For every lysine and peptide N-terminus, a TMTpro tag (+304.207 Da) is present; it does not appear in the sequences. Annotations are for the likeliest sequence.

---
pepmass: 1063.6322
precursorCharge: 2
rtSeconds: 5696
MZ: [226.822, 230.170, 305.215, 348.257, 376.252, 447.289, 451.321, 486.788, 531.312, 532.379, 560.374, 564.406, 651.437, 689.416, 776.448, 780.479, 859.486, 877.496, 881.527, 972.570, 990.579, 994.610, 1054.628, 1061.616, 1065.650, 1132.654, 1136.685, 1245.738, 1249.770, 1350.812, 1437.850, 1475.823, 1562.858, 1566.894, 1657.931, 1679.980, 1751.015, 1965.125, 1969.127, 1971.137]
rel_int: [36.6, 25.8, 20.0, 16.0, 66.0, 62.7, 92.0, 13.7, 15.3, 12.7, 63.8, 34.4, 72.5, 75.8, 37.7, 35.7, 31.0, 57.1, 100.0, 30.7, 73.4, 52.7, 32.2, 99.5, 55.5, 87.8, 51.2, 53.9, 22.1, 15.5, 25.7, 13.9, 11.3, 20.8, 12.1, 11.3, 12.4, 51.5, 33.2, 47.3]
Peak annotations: 305.215 [whole tag], 348.257 [a1], 376.252 [b1], 447.289 [b2], 451.321 [y1], 532.379 [a3], 560.374 [b3], 564.406 [y2], 651.437 [y3], 689.416 [b4], 776.448 [b5], 780.479 [y4], 859.486 [b6-H2O], 877.496 [b6], 881.527 [y5], 972.570 [b7-H2O], 990.579 [b7], 994.610 [y6], 1054.628 [precursor-H2O++], 1061.616 [b8], 1065.650 [y7], 1132.654 [b9], 1136.685 [y8], 1245.738 [b10], 1249.770 [y9], 1350.812 [y10], 1437.850 [y11], 1475.823 [b12], 1562.858 [b13], 1566.894 [y12], 1657.931 [b14-H2O], 1679.980 [y13], 1751.015 [y14]
Rank 1: AALESTLAAITESLK - 0.99
Molecular formula: C82[13C]14H166N18[15N]4O30
Calculated mass: 2125.2491 Da
Explained intensity: 87%
Cleavages seen: 14 of 14
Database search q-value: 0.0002
Measured neutral mass: 2125.250 Da
Order not shown by the fragments: none

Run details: Proteins were subjected to digestion with trypsin. The mass spectrometer used for acquisition was Orbitrap Fusion Lumos.